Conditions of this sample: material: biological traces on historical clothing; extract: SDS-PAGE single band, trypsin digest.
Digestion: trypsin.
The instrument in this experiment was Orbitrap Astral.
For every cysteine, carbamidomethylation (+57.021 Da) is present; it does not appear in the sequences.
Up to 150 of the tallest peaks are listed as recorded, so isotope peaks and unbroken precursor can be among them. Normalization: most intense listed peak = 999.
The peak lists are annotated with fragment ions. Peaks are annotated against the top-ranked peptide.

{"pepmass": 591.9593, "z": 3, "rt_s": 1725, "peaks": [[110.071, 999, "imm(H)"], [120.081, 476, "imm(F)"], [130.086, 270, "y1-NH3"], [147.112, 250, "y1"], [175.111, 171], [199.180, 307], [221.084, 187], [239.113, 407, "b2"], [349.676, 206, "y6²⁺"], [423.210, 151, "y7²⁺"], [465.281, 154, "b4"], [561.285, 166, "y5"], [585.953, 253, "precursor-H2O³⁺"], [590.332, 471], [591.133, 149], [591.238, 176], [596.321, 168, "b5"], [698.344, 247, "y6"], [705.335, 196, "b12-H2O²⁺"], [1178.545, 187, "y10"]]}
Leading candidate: HTLLMFDAFHDVAEK - secure
Calculated mass: 1772.8556 Da | Bonds covered: 7 of 14 | Measured neutral mass: 1772.856 Da | Stretches of unproven order: H1-T2, F6-A8, D11-E14